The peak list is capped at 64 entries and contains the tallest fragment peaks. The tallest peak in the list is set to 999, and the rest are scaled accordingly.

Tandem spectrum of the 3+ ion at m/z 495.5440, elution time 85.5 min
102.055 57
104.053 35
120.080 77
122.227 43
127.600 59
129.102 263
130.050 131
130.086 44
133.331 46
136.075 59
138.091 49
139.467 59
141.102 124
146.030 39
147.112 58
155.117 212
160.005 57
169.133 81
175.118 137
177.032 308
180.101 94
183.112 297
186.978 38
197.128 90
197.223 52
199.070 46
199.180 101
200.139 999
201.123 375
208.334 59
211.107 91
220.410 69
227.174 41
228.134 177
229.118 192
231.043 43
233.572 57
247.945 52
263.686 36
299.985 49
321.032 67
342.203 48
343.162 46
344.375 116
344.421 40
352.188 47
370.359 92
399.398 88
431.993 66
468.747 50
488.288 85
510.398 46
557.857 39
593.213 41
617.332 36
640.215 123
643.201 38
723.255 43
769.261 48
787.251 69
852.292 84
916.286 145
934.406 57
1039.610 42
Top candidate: NLDLIM[Oxidation]GC[Glutathione]ER [60%]
Observed mass: 1483.610 Da
Ions assigned:
102.055 57 immonium E
104.053 35 immonium M
120.080 77 none
122.227 43 none
127.600 59 none
129.102 263 none
130.050 131 none
130.086 44 none
133.331 46 none
136.075 59 none
138.091 49 none
139.467 59 none
141.102 124 none
146.030 39 none
147.112 58 none
155.117 212 none
160.005 57 none
169.133 81 none
175.118 137 y1
177.032 308 none
180.101 94 none
183.112 297 none
186.978 38 none
197.128 90 none
197.223 52 none
199.070 46 none
199.180 101 none
200.139 999 a2
201.123 375 none
208.334 59 none
211.107 91 b2-NH3
220.410 69 none
227.174 41 none
228.134 177 b2
229.118 192 none
231.043 43 none
233.572 57 none
247.945 52 none
263.686 36 none
299.985 49 none
321.032 67 none
342.203 48 internal-LDL
343.162 46 b3
344.375 116 none
344.421 40 none
352.188 47 none
370.359 92 none
399.398 88 none
431.993 66 none
468.747 50 none
488.288 85 none
510.398 46 none
557.857 39 none
593.213 41 none
617.332 36 none
640.215 123 none
643.201 38 none
723.255 43 none
769.261 48 y4
787.251 69 none
852.292 84 y5-CH4SO
916.286 145 y5
934.406 57 none
1039.610 42 none

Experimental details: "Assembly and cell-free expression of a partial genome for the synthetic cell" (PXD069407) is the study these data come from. Conditions of this sample: material: cell-free expression reaction (PURE system); time: 16 h at 37 °C; extract: tryptic digest. Enzymatic digestion was performed using trypsin. The instrument used was Q Exactive.